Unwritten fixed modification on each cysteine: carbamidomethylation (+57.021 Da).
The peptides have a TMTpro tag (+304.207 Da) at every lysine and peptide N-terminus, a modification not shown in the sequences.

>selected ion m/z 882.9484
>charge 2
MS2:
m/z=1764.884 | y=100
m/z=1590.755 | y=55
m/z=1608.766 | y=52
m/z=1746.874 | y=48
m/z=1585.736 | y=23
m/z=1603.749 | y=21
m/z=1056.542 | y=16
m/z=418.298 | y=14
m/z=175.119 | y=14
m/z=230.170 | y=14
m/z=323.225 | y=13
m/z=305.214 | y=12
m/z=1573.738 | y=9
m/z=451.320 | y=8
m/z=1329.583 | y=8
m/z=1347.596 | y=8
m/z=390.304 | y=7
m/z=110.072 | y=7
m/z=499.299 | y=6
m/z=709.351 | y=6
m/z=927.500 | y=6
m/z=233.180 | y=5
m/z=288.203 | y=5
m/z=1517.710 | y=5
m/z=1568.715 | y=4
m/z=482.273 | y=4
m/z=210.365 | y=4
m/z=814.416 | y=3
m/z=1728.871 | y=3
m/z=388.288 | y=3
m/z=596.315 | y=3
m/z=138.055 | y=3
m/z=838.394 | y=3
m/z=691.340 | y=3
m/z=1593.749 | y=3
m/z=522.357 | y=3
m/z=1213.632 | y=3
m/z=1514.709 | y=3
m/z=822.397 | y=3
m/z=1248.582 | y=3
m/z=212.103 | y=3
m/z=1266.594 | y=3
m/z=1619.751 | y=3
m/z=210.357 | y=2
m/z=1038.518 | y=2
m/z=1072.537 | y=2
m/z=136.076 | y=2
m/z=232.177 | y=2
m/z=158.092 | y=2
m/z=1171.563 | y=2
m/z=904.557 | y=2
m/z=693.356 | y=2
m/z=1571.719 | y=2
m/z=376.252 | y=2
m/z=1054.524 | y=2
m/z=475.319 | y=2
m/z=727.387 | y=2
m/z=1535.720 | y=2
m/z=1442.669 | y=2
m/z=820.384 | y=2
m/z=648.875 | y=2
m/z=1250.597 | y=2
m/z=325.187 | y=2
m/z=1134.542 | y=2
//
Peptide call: unidentified
Measured neutral mass: 1763.882 Da

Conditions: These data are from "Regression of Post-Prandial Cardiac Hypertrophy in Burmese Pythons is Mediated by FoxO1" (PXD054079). In terms of species, the sample is from Python bivittatus. Conditions of this sample: material: heart ventricle tissue; mixed: pooled feeding timepoints (TMT multiplex). Digested with trypsin. Acquisition was done on Q Exactive HF-X. Multiply charged fragments may be listed at their singly charged m/z, since the data were charge-deconvoluted.